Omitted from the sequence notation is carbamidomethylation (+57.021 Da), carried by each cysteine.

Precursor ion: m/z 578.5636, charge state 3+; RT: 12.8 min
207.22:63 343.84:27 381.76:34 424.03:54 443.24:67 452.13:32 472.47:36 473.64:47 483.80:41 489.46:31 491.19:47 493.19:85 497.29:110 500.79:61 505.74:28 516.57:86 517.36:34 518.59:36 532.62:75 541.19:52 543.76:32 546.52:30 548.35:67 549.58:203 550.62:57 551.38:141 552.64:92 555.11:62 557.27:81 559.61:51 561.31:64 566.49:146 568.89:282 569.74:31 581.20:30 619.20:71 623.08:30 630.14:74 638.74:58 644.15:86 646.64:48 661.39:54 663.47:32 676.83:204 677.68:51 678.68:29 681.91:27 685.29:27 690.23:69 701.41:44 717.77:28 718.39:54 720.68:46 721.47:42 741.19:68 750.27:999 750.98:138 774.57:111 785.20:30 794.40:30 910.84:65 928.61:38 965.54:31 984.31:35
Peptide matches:
1. SFM[Oxidation]DEDQM[Oxidation]EEERR 99%
Chemical formula: C67H104N20O30S2
Theoretical neutral mass: 1732.6669 Da
Precursor mass error: +1.2 ppm
Bond coverage: 5 of 12
From protein: ATP-dependent DNA helicase (C8U37_10698, A0A2T5IMH2)
Protein's organism: Trichococcus patagoniensis
Observed mass: 1732.669 Da
Fragment ions: 497.29 (y7++ or b4+), 549.58 (y12+++), 676.83 (y10++), 718.39 (y5+), 741.19 (b6+), 750.27 (y11++)

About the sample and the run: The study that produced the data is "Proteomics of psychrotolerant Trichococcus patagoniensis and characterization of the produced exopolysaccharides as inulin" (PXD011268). Sample species: Trichococcus patagoniensis. Conditions of this sample: strain: DSM 18806T; material: cells; treatment: growth at 30 °C; extract: French press lysate, in-gel tryptic digest; fraction: gel slice a. Digestion of the proteins employed trypsin. Acquired on LTQ Orbitrap with CID. Low-resolution MS/MS; allow 0.5 m/z on fragment masses.